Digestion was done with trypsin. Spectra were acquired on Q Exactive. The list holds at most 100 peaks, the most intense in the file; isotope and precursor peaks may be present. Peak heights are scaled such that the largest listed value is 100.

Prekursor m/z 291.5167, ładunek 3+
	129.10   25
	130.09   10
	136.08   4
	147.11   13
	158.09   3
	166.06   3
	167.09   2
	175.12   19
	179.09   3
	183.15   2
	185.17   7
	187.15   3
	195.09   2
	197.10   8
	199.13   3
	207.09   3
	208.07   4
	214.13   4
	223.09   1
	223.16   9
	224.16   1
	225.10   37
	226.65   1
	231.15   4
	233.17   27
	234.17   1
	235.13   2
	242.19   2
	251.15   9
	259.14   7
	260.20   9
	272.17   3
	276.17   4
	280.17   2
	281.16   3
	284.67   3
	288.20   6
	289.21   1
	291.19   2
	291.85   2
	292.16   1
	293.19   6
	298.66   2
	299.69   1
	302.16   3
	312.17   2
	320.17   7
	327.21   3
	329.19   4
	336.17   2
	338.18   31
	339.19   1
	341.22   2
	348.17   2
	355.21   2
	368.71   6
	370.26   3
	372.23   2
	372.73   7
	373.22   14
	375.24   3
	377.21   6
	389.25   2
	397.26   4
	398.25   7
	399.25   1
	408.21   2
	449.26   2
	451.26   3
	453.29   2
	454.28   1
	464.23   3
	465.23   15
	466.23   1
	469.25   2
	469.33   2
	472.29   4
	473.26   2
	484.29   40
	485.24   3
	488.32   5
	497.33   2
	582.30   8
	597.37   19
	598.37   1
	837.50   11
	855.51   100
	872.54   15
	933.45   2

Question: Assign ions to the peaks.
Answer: y1-NH3 (130.09); y1 (147.11); y3++ (199.13); y2-H2O (242.19); b2-NH3 (259.14); y2 (260.20); b2 (276.17); b5-NH3++ (298.66); internal-ISH-H2O (320.17); internal-ISH (338.18); internal-ISH iso1 (339.19); b6-NH3++ (355.21); b3-NH3 (372.23); y6++ (372.73); b3 (389.25); y3 (397.26); y4 (484.29); y5 (597.37); y5 iso1 (598.37); precursor (872.54)

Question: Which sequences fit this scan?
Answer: KFISHIK
Confidence in the match: almost certain

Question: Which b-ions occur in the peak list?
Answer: b2 and b3.

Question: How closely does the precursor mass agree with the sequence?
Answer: The deviation from the calculated m/z of 291.5166 is +0.3 ppm.

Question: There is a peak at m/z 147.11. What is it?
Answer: m/z 147.11 = y1; the last residue (K), charge 1+.

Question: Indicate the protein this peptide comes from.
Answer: Complement C3 (C3, Q2UVX4, Bos taurus), residues 1581 to 1587.